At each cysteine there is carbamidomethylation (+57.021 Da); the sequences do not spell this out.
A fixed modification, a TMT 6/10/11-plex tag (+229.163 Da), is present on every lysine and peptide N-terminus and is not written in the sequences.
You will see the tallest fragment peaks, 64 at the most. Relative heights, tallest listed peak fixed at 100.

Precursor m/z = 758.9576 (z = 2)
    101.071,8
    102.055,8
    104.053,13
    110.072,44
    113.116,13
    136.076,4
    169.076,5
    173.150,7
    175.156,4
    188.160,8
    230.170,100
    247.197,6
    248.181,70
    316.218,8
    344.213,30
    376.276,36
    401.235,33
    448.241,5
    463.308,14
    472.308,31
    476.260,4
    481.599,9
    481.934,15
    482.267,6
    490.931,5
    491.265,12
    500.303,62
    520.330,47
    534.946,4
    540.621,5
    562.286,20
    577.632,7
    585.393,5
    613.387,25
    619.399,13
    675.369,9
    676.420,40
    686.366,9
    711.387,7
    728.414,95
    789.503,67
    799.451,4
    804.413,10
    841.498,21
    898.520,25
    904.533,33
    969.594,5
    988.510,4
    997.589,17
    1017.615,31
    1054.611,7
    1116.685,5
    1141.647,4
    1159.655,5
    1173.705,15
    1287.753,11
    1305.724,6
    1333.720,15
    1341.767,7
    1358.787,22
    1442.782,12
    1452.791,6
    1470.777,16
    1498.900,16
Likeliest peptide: NGVIDLGVGSK, near certain, 99%
Formula: C61[13C]8H119N15[15N]2O20
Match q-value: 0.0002
Species: Staphylococcus aureus
Measured neutral mass: 1515.901 Da
Order not fixed by the main ion series: none
Matched peaks: y1 at 376.28, y2 at 463.31, y3 at 520.33, y4 at 619.40, y5 at 676.42, y6 at 789.50, y7 at 904.53, y8 at 1017.62, y9 at 1116.69, y10 at 1173.71, b1 at 344.21, b2 at 401.24, b3 at 500.30, b4 at 613.39, b5 at 728.41, b6 at 841.50, b7 at 898.52, b8 at 997.59, b9 at 1054.61, b10 at 1141.65, b5-NH3 at 711.39, a1 at 316.22, a3 at 472.31, a4 at 585.39, a8 at 969.59, whole tag at 230.17

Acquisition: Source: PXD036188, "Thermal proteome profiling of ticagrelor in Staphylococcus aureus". Sampled organism(s): Staphylococcus aureus. Proteins were subjected to digestion with trypsin. Acquisition was done on Q Exactive.